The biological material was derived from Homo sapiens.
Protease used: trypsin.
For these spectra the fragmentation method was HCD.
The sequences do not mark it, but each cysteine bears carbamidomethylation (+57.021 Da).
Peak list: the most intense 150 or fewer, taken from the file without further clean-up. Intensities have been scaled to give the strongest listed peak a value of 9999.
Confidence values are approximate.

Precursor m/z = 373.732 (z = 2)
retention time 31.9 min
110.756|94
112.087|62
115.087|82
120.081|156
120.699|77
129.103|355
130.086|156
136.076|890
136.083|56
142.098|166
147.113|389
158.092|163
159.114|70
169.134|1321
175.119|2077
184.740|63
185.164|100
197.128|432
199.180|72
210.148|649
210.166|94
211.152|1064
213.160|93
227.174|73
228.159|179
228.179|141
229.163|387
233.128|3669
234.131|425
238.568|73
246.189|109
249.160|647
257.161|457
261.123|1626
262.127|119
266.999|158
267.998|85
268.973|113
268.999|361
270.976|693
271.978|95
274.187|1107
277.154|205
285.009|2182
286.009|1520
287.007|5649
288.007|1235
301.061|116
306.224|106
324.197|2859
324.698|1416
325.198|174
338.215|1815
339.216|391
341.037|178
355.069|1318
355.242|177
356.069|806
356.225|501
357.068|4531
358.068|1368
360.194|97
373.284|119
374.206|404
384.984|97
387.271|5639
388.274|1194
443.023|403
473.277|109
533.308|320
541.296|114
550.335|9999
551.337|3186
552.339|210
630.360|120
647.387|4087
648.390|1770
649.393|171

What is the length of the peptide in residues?
The peptide is 6 residues long.

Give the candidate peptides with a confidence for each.
VPYIVR
Posterior probability: 99%

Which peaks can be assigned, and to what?
m/z 112.087: R-NH3 immonium
m/z 136.076: Y immonium
m/z 158.092: y1-NH3
m/z 169.134: a2
m/z 175.119: y1
m/z 185.164: IV-CO internal
m/z 197.128: b2
m/z 213.160: IV internal
m/z 233.128: PY-CO internal
m/z 234.131: PY-CO internal isotope
m/z 249.160: YI-CO internal
m/z 257.161: y2-NH3
m/z 261.123: PY internal
m/z 262.127: PY internal isotope
m/z 274.187: y2
m/z 277.154: YI internal
m/z 324.197: y5++
m/z 324.698: y5++ isotope
m/z 325.198: y5++ 2nd isotope
m/z 360.194: b3
m/z 374.206: PYI internal
m/z 387.271: y3
m/z 388.274: y3 isotope
m/z 473.277: b4
m/z 533.308: y4-NH3
m/z 550.335: y4
m/z 551.337: y4 isotope
m/z 552.339: y4 2nd isotope
m/z 630.360: y5-NH3
m/z 647.387: y5
m/z 648.390: y5 isotope
m/z 649.393: y5 2nd isotope